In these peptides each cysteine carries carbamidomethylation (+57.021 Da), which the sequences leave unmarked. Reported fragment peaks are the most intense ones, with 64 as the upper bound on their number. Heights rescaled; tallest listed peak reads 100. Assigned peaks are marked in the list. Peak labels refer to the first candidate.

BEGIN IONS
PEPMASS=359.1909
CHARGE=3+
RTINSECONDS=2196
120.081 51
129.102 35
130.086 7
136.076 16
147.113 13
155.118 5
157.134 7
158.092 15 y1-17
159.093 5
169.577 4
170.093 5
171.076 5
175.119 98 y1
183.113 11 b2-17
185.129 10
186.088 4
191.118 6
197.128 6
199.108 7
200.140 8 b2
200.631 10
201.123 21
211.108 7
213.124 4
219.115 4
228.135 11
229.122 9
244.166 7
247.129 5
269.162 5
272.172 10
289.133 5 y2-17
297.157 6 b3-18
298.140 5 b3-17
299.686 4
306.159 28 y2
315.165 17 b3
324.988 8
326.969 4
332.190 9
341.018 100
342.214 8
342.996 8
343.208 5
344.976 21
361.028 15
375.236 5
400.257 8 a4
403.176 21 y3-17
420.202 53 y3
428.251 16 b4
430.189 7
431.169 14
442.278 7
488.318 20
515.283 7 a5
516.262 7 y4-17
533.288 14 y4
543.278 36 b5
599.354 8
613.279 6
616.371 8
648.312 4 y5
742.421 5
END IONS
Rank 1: KADIDLNMR, 99%
Elemental formula: C44H78N14O15S
Calculated mass: 1074.5492 Da
Error: +1.6 ppm
Intensity explained: 40%
Residues whose order the peaks leave open: K1-A2

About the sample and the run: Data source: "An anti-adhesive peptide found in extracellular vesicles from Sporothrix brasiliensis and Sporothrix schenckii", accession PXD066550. Species: Sporothrix sp. Digestion of the proteins employed trypsin. Data were collected with HCD fragmentation on Orbitrap Exploris 480.